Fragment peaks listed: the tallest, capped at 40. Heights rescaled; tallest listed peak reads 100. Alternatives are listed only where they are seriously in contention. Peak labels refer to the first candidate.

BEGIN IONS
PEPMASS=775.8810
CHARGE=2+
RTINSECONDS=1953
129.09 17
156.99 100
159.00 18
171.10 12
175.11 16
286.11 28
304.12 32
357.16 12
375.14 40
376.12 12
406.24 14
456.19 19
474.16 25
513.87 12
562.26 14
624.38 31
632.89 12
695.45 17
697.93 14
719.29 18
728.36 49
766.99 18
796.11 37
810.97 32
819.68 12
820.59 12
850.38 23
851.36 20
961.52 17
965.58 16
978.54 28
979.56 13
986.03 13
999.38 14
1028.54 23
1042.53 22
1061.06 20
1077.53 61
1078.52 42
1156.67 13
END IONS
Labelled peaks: y4 406.24, y8 850.38, y9 +Q 978.54, y10 +V 1077.53, y12^2 +AV 624.38, b3 +TSD 304.12, b4 +A 375.14, b5 +V 474.16, y1-H2O 129.09, y9-NH3 961.52, b2-H2O 171.10, b3-H2O 286.11, b4-H2O 357.16, b5-H2O 456.19, b10-H2O 1028.54, precursor-H2O^2 766.99, b4+i 376.12, y9+i 979.56, y10+i 1078.52
Assignment: TSDAVVQTEDVATSK, fairly high
Monoisotopic mass: 1549.7471 Da; Share of listed intensity explained: 49%; Backbone bonds with an ion: 6 of 14

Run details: Sample from Mus musculus. Sample details: strain: Swiss; material: brain synaptic membrane fraction; time: postnatal day 15. Protein cleavage by trypsin. Instrument: Orbitrap Fusion, HCD. Low-resolution MS/MS; allow 0.5 m/z on fragment masses.